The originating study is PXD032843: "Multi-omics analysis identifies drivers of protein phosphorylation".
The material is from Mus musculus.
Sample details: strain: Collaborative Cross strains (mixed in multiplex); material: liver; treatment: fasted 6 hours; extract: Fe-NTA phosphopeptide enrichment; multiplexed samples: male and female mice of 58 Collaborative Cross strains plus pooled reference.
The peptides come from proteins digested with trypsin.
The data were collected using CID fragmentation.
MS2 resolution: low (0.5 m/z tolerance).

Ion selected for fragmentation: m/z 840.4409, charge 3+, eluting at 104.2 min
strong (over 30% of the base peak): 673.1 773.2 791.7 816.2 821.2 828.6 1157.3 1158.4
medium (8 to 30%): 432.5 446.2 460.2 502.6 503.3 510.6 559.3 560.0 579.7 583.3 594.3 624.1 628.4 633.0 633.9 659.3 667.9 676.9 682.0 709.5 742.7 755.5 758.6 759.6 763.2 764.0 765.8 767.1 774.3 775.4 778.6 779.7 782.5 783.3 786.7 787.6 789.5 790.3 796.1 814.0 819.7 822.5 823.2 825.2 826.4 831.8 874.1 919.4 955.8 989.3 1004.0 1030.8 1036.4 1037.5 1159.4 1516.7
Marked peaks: b(11)-H2O++ (673.1), b(14)++ (816.2), y(11) (1157.3), y(7) (773.2), b(11)++ (682.0), y(11)++ (579.7), b(15)++ (874.1), b(11)-H3PO4++ (633.0), b(4)-H3PO4 (583.3), b(8)++ (559.3), b(15)-H3PO4++ (825.2), y(7) iso1 (774.3), b(13)++ (765.8), b(6)++ (446.2), y(9) (989.3), b(18)++ (1030.8), y(6)-NH3 (659.3), b(8)-H3PO4++ (510.6), y(15)++ (758.6), y(4) (460.2), y(7)-H2O (755.5)
Interpretation: [TMT6plex]-GRAS[Phospho]PLLLSSAPATDPTDAITR (0.98)
Precursor error: +0.5 ppm; Explained intensity: 43%; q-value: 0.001; Neutral mass: 2518.301 Da